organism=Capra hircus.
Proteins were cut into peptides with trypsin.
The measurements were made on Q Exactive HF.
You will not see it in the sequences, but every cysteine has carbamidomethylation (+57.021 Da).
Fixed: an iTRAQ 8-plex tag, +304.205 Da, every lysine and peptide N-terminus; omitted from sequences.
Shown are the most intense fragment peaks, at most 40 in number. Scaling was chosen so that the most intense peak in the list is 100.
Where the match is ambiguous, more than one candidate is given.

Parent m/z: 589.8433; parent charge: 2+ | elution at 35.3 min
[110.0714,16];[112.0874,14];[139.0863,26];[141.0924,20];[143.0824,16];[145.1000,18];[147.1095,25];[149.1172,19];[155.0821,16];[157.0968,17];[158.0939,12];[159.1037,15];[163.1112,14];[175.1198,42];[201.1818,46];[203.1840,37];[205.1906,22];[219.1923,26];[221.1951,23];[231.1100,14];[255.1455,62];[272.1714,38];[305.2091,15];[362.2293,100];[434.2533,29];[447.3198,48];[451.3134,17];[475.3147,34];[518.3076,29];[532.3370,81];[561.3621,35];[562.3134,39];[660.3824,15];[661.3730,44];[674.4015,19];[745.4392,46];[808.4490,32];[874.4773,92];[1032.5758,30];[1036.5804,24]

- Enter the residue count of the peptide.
  Residues: 8.

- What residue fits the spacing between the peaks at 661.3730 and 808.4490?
  The residue matching the gap of 147.0760 is phenylalanine (F), residue mass 147.0684.

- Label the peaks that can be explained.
  175.1198 = y1 +R | 272.1714 = y2 +P | 518.3076 = y4 +FV | 674.4015 = y6 +GV | 745.4392 = y7 +A | 434.2533 = b1 +E | 562.3134 = b3 +AG | 661.3730 = b4 +V | 808.4490 = b5 +F | 158.0939 = y1-NH3 | 255.1455 = y2-NH3 | 112.0874 = immonium R-NH3

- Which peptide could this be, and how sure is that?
  1. EAGVFVPR	99%

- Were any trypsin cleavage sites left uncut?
  No missed sites.

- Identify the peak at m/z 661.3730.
  The signal at m/z 661.3730 corresponds to b4, namely the first 4 residues (EAGV), charge 1+.